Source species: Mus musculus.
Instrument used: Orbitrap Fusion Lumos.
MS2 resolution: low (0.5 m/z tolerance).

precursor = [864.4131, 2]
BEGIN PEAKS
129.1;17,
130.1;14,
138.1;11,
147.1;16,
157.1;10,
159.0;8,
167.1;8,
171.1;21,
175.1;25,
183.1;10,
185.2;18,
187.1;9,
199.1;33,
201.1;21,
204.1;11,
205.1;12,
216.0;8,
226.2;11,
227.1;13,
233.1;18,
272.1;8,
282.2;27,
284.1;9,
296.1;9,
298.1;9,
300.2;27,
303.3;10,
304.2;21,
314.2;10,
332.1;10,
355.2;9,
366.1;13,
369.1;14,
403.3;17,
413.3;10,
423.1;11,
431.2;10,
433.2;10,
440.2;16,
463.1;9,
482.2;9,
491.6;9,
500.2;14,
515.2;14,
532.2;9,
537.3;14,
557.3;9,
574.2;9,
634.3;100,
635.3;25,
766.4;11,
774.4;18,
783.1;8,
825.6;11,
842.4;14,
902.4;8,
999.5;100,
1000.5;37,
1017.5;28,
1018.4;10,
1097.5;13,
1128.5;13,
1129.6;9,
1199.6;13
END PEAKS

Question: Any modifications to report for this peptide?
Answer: Yes. What should be reported: phosphorylation on S11.

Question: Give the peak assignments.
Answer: y1 +R 175.1, y4 +PPA 440.2, y5 +P 537.3, y6 +P 634.3, y10 1000.5, y11 +P 1097.5, b2 +VV 199.1, b3 +T 300.2, b4 +M 431.2, y1-H2O 157.1, y8-H3PO4 774.4, y10-H3PO4 902.4, y11-H3PO4 999.5, y12-H3PO4 1128.5, y13-H3PO4 1199.6, b3-H2O 282.2, b4-H2O 413.3, a2 171.1, a3 272.1, a4 403.3, y6 M+1 635.3, y12-H3PO4 M+1 1129.6

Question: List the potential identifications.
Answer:
  VVTMAEPGAAS[Phospho]PPPPAR (prob. 99%)

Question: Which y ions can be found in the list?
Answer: y1, y4, y5, y6, y10 and y11.

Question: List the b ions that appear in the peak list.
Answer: b2, b3 and b4.

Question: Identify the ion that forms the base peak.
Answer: The ion y11-H3PO4 accounts for m/z 999.5: the last 11 residues (PGAASPPPPAR), charge 1+ after loss of phosphoric acid.